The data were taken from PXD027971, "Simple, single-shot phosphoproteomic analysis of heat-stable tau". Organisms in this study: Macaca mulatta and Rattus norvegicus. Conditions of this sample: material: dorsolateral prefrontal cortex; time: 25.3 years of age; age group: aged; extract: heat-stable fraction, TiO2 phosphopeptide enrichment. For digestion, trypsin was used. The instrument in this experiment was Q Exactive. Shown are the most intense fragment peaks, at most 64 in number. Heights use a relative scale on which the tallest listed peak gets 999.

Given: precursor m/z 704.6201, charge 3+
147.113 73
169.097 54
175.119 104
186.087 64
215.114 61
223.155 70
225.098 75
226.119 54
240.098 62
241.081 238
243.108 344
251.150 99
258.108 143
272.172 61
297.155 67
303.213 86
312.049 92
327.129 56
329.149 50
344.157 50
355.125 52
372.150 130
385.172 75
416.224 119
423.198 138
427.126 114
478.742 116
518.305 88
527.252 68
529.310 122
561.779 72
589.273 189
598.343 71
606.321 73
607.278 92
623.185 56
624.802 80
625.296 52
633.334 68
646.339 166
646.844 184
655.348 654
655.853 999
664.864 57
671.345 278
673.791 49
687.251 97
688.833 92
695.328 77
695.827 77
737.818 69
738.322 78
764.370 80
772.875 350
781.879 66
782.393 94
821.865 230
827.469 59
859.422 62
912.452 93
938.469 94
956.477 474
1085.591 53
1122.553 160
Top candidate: GGQEPAGAGS[Phospho]PS[Phospho]PPEDRNTK
Estimated confidence: 99%
Modifications: phosphorylation on S10 and phosphorylation on S12
Chemical formula: C79H128N26O38P2
Error: +1.3 ppm
Share of listed intensity explained: 30%
Bonds covered: 7 of 19
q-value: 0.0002
Neutral mass: 2110.838 Da
Fragment matches:
147.113 73 y1
169.097 54 n/a
175.119 104 n/a
186.087 64 int. GAG
215.114 61 a3
223.155 70 n/a
225.098 75 b3-18
226.119 54 int. PAG
240.098 62 n/a
241.081 238 n/a
243.108 344 b3
251.150 99 n/a
258.108 143 n/a
272.172 61 n/a
297.155 67 int. PAGA
303.213 86 n/a
312.049 92 n/a
327.129 56 n/a
329.149 50 n/a
344.157 50 a4
355.125 52 b4-17
372.150 130 b4
385.172 75 n/a
416.224 119 n/a
423.198 138 n/a
427.126 114 n/a
478.742 116 y8(2+)
518.305 88 y4
527.252 68 n/a
529.310 122 n/a
561.779 72 y10-98(2+)
589.273 189 n/a
598.343 71 n/a
606.321 73 n/a
607.278 92 n/a
623.185 56 n/a
624.802 80 n/a
625.296 52 n/a
633.334 68 y5
646.339 166 n/a
646.844 184 n/a
655.348 654 n/a
655.853 999 n/a
664.864 57 n/a
671.345 278 n/a
673.791 49 y12-98(2+)
687.251 97 n/a
688.833 92 n/a
695.328 77 n/a
695.827 77 n/a
737.818 69 y14-98(2+)
738.322 78 y14-98(2+) 13C
764.370 80 n/a
772.875 350 n/a
781.879 66 n/a
782.393 94 n/a
821.865 230 y16-98(2+)
827.469 59 n/a
859.422 62 y7
912.452 93 n/a
938.469 94 y8-18
956.477 474 y8
1085.591 53 n/a
1122.553 160 y10-98